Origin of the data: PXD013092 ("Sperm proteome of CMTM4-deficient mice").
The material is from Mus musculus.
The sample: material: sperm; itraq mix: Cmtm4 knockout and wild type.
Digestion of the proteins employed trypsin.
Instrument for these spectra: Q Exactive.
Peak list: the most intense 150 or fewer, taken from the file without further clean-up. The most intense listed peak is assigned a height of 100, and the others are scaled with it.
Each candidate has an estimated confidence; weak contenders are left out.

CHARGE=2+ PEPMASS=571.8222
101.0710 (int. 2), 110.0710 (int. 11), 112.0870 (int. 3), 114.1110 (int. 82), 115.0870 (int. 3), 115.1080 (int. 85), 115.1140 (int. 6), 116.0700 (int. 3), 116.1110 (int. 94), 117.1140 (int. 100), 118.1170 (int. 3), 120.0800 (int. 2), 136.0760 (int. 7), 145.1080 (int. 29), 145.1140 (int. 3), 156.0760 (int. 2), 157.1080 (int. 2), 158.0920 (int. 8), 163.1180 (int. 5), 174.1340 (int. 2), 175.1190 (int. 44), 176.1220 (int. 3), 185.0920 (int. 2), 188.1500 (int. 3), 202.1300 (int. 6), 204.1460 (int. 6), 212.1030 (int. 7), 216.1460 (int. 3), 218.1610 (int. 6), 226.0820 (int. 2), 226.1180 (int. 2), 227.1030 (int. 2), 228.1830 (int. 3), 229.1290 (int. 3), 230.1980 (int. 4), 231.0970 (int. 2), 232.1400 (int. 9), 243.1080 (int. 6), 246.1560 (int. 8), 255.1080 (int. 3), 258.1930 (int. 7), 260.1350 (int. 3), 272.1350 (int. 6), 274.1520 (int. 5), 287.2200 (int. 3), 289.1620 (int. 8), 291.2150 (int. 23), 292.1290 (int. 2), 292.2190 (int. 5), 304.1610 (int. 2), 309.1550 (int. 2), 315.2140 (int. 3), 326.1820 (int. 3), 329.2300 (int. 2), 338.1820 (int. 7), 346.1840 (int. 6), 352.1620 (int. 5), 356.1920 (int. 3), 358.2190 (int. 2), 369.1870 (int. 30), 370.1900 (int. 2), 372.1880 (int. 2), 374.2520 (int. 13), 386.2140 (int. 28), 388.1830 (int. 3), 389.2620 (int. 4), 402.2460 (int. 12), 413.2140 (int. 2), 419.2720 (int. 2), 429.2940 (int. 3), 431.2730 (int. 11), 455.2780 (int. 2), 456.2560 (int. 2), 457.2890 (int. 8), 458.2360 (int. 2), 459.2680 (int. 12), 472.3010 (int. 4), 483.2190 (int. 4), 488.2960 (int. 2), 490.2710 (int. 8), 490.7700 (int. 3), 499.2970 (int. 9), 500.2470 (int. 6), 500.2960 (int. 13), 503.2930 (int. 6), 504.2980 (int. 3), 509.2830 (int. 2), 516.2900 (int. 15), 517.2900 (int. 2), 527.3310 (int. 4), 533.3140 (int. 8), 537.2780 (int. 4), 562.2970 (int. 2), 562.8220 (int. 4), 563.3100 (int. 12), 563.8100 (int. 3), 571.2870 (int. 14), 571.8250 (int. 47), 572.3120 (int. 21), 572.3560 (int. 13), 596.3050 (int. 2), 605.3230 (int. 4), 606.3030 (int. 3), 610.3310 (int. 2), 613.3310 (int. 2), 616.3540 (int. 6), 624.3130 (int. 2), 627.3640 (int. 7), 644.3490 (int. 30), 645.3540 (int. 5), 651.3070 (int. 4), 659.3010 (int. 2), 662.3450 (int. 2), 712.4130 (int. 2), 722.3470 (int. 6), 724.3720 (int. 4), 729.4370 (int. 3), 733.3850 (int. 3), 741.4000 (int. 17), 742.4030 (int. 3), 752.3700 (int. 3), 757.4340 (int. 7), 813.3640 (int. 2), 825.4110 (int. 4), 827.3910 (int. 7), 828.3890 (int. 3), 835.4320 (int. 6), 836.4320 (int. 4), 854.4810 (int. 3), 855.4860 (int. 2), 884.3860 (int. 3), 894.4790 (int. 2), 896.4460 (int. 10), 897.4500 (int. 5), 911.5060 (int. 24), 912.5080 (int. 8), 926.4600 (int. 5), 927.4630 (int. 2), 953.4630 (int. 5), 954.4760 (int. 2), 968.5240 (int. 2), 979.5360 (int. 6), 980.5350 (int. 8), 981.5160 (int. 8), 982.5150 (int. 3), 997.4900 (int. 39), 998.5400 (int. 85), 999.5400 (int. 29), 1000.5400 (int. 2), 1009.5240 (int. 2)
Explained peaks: y1 175.1190; y3 386.2140; y4 499.2970; y5 627.3640; y6 741.4000; y8 911.5060; y8²⁺ 456.2560; b1 232.1400; b2 289.1620; b3 402.2460; b4 516.2900; b5 644.3490; b6 757.4340; b7 854.4810; b8 968.5240; y1-H2O 157.1080; y1-NH3 158.0920; y2-NH3 272.1350; y3-NH3 369.1870; y5-NH3 610.3310; y6-NH3 724.3720; y8-NH3 894.4790; a1 204.1460; a3 374.2520; a4 488.2960; a5 616.3540; a6 729.4370; precursor-H2O²⁺ 562.8220; precursor-NH3²⁺ 563.3100; precursor²⁺ 571.8250; int LNQ 356.1920; int GLNQ 413.2140; Q immonium 101.0710; R-NH3 immonium 112.0870; intact tag 145.1080; reporter ion 114.1110; reporter ion 115.1080; reporter ion 115.1140; reporter ion 116.1110; reporter ion 117.1140; reporter ion isotope 118.1170; y1 isotope 176.1220; y3-NH3 isotope 370.1900; b4 isotope 517.2900; precursor-NH3²⁺ isotope 563.8100; b5 isotope 645.3540; y6 isotope 742.4030; b7 isotope 855.4860; y8 isotope 912.5080
First choice: [iTRAQ4plex]-SGLNQIPNR
Probability correct: 0.99
Not ruled out: none
PTMs: an iTRAQ 4-plex tag on the N-terminus | Precursor mass error: -2.4 ppm | Bond coverage: 8 of 8 | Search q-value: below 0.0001 | Species: Mus musculus | Stretches of unproven order: none